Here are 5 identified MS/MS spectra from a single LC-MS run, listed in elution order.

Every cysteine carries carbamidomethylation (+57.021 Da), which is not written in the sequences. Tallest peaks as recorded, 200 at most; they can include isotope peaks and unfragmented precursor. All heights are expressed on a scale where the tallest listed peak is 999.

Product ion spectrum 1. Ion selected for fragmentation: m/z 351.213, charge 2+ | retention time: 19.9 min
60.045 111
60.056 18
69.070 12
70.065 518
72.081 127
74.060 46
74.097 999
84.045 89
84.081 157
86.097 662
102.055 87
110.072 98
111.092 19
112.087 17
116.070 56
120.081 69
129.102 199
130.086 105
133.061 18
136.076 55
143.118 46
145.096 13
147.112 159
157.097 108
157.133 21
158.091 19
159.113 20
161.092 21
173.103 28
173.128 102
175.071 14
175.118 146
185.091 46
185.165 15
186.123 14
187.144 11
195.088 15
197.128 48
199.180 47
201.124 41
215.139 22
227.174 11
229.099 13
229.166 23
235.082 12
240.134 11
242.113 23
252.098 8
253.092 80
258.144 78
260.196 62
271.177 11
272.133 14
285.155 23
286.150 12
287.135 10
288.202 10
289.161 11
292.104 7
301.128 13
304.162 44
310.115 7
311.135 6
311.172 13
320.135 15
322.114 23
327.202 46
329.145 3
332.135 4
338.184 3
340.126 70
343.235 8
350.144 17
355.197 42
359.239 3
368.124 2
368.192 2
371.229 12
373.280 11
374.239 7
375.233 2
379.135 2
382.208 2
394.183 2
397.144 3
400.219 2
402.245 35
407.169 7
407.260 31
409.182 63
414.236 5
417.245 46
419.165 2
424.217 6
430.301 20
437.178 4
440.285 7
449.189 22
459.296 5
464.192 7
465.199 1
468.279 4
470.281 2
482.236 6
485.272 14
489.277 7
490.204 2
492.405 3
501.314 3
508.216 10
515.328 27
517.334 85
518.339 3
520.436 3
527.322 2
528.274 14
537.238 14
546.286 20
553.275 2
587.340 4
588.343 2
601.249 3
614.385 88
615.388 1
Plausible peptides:
1. SPSGLIK, probability 99%
Stretches of unproven order: none
Peaks accounted for: {"86.097": "imm(L/I)", "70.065": "imm(P)", "129.102": "y1-H2O", "147.112": "y1", "84.081": "imm(K-NH3)", "60.045": "a1", "157.097": "a2", "130.086": "y1-NH3", "614.385": "y6", "517.334": "y5", "258.144": "SGL internal", "260.196": "y2", "185.091": "b2", "355.197": "PSGL internal", "242.113": "PSG internal", "430.301": "y4", "371.229": "SGLI internal", "240.134": "SGL-H2O internal", "373.280": "y3", "311.135": "b4-H2O", "424.217": "b5-H2O", "468.279": "PSGLI internal", "518.339": "y5 isotope", "329.145": "b4", "615.388": "y6 isotope"}
Likely interfering peptide: DHSPAELER (3+), giving y1 175.118, b2 253.092, y2 304.162, b3 340.126, y3 417.245, b4 437.178, b5 508.216, y4 546.286

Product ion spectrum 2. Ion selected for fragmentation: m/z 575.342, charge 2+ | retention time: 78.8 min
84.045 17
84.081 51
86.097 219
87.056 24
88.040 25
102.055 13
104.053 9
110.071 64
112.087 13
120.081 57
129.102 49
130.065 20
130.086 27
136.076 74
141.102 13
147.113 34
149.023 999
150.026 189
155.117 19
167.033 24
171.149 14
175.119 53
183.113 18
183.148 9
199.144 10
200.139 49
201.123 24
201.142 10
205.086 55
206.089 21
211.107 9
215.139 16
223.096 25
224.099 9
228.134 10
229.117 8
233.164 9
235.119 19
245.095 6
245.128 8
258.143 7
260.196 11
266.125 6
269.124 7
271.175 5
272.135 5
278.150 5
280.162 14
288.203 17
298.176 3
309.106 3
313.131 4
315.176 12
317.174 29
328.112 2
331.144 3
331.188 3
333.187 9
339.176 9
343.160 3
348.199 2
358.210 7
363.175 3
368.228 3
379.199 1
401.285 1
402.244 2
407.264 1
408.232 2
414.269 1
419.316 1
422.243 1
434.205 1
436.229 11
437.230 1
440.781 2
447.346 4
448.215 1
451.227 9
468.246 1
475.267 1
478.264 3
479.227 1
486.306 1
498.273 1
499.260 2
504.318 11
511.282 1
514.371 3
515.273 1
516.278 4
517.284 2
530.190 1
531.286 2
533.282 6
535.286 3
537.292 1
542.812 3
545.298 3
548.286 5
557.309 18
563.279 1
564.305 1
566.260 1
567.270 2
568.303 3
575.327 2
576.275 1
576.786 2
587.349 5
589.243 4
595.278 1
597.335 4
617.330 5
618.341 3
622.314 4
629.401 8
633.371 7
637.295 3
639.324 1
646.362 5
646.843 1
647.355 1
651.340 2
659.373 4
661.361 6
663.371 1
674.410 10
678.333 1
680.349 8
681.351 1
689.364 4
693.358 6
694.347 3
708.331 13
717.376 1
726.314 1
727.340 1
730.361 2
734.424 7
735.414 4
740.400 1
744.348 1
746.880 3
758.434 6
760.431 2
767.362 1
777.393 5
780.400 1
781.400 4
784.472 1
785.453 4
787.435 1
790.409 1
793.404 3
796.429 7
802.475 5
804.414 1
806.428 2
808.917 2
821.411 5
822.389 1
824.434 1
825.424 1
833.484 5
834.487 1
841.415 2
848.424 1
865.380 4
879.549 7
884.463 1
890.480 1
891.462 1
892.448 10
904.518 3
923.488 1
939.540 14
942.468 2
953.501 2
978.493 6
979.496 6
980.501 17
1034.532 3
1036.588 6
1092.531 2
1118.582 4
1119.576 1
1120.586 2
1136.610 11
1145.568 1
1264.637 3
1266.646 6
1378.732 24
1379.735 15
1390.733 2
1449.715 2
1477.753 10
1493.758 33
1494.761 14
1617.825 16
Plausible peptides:
1. IPHQGLPFLK, probability 90%
Stretches of unproven order: Q4-G5
Peaks accounted for: {"86.097": "imm(L/I)", "110.071": "imm(H)", "120.081": "imm(F)", "84.081": "imm(K-NH3)", "129.102": "y1-H2O", "147.113": "y1", "130.086": "y1-NH3", "84.045": "imm(Q-NH3)", "939.540": "y8", "315.176": "b6-NH3(2+)", "504.318": "y4", "260.196": "y2", "183.148": "a2", "258.143": "b5-H2O(2+)", "533.282": "b5", "1036.588": "y9", "646.362": "b6", "802.475": "y7", "785.453": "y7-NH3", "348.199": "b3", "407.264": "y3", "486.306": "y4-H2O", "890.480": "b8", "515.273": "b5-H2O"}

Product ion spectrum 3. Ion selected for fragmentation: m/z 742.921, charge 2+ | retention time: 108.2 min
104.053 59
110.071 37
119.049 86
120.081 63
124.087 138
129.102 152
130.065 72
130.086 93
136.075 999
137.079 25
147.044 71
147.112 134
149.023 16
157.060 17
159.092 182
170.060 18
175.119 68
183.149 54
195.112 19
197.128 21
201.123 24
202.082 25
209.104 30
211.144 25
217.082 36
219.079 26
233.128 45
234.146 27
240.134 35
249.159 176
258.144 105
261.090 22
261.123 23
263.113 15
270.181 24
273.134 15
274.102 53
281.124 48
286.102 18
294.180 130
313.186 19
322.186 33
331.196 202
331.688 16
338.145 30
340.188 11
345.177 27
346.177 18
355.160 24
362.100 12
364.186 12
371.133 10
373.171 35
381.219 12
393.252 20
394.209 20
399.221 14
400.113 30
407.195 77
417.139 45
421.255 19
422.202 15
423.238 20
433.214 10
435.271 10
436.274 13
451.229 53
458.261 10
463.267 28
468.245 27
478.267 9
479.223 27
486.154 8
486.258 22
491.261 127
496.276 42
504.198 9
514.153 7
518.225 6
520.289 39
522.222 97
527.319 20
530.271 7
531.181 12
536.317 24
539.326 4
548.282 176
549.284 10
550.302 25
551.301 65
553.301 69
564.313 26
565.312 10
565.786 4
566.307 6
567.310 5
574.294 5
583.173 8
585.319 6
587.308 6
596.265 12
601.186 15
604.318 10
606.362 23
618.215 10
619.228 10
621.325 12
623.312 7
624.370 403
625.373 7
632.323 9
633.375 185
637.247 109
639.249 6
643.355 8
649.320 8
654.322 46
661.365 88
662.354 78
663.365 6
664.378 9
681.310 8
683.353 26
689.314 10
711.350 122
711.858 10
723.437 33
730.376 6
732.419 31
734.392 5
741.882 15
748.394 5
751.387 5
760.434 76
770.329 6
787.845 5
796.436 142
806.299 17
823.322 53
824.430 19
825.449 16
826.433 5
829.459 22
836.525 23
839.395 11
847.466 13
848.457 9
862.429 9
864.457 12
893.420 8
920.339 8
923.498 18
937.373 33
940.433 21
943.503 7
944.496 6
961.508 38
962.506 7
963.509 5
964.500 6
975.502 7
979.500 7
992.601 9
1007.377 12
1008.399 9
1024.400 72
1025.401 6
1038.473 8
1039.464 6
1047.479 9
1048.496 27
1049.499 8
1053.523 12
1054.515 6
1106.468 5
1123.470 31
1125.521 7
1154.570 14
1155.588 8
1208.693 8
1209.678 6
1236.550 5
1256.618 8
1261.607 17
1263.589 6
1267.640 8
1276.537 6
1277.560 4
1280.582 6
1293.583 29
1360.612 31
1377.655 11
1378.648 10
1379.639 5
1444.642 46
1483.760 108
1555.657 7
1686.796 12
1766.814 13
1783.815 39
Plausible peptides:
1. YLSEGVIVPPVPSK, probability 99%
Stretches of unproven order: Y1-L2, E4-V6, P10-V11
Peaks accounted for: {"136.075": "imm(Y)", "624.370": "y6", "331.196": "y3", "249.159": "a2", "129.102": "y1-H2O", "147.112": "y1", "294.180": "VPP internal", "130.086": "y1-NH3", "274.102": "SEG internal", "373.171": "SEGV internal", "723.437": "y7", "234.146": "y2", "137.079": "imm(Y) isotope", "270.181": "GVI internal", "836.525": "y8", "606.362": "y6-H2O", "527.319": "y5", "313.186": "y3-H2O", "399.221": "EGVI internal", "621.325": "a6", "364.186": "b3", "478.267": "PPVPS internal", "1208.693": "y12", "649.320": "b6", "625.373": "y6 isotope"}

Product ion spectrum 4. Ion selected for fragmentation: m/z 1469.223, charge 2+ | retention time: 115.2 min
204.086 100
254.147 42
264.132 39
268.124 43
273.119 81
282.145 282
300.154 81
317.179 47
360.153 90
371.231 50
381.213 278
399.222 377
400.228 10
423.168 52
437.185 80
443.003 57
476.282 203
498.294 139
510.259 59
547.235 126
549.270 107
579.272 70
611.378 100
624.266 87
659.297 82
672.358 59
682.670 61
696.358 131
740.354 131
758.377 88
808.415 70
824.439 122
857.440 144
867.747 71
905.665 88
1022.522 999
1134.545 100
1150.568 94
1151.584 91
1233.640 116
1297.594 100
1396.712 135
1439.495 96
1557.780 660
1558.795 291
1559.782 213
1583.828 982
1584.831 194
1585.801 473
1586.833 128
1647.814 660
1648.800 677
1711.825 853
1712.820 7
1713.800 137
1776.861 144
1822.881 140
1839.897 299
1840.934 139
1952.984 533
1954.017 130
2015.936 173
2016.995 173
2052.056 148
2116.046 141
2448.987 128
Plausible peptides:
1. SSGQPTTVVLQQPM[Oxidation]AVM[Oxidation]QPTQGYSLTR, probability 90%
Stretches of unproven order: S1-Q4, P5-T7, L10-Q11, P13-A15, V16-M17, P19-T20, G22-Y23, S24-R27
Peaks accounted for: {"1022.522": "y9", "1711.825": "y15", "1647.814": "y15-CH4SO", "399.222": "PTTV internal", "1839.897": "y16", "282.145": "PTT-H2O internal", "476.282": "y4", "857.440": "b9", "1822.881": "y16-NH3", "498.294": "PTTVV internal", "1396.712": "y12", "740.354": "b8-H2O", "696.358": "y6", "824.439": "y7", "611.378": "PTTVVL internal", "1150.568": "y10", "360.153": "b4", "758.377": "b8", "659.297": "b7", "300.154": "PTT internal", "273.119": "SGQ internal", "400.228": "PTTV internal isotope", "1712.820": "y15 isotope"}

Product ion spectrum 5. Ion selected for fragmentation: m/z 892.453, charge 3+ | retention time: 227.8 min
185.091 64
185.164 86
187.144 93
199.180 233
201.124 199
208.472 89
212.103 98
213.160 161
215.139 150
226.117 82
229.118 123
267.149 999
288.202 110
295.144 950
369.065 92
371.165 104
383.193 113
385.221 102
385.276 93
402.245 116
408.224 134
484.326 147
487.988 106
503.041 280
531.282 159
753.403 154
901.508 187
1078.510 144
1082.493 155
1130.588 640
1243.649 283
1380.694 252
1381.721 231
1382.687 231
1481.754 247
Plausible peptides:
1. FFLIEDMANLTHLNDASVLENLR, probability 90%
Stretches of unproven order: I4-L10, N14-D15, A16-L19, L22-R23
Peaks accounted for: {"267.149": "a2", "295.144": "b2", "1130.588": "y10", "1243.649": "y11", "1380.694": "y12", "1481.754": "y13", "901.508": "y8", "213.160": "VL internal", "531.282": "y4", "215.139": "LT internal", "408.224": "b3", "402.245": "y3", "288.202": "y2", "385.221": "y3-NH3", "187.144": "LT-CO internal", "185.164": "VL-CO internal"}

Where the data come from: Sample: Schistosoma mansoni. The peptides come from proteins digested with trypsin.